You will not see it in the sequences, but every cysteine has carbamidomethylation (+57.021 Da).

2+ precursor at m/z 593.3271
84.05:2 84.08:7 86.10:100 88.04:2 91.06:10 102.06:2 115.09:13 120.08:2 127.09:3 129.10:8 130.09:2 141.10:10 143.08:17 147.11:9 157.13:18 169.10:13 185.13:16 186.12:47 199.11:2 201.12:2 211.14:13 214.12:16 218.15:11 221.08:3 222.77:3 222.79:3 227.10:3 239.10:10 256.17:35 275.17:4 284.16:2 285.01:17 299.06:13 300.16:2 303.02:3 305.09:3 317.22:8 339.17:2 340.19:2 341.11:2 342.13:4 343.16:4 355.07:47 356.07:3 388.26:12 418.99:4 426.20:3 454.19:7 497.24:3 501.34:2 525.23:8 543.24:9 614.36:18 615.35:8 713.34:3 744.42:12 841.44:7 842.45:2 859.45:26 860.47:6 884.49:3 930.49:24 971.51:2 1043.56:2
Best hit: AALAS[+27.9949]GGELAVAK
Reliability: strong
Elemental formula: C51H88N14O18
Theoretical neutral mass: 1184.6401 Da
Error: -0.4 ppm
Matched intensity: 52%
From protein: pyridoxal 5'-phosphate synthase (glutamine hydrolyzing) (SMACR_04671, A0A8S8ZUG5)
Protein's organism: Sordaria macrospora
Assigned peaks: 84.05 imm. E-H2O; 84.08 imm. K-NH3; 86.10 imm. L/I; 102.06 imm. E; 115.09 a2; 129.10 y1-H2O; 130.09 y1-NH3; 143.08 b2; 147.11 y1; 157.13 AL-CO internal; 185.13 AL internal; 201.12 y2-NH3; 218.15 y2; 256.17 b3; 300.16 LAS[+27.9949] internal; 317.22 y3; 388.26 y4; 501.34 y5; 744.42 y8; 841.44 y9-H2O; 859.45 y9; 930.49 y10; 1043.56 y11

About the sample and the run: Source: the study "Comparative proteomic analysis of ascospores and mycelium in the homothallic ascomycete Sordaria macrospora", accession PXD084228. Sample from Sordaria macrospora. Sample conditions: genotype: wild type; medium: SWG medium. Enzyme: trypsin. Precursors were fragmented using HCD; instrument: Q Exactive HF.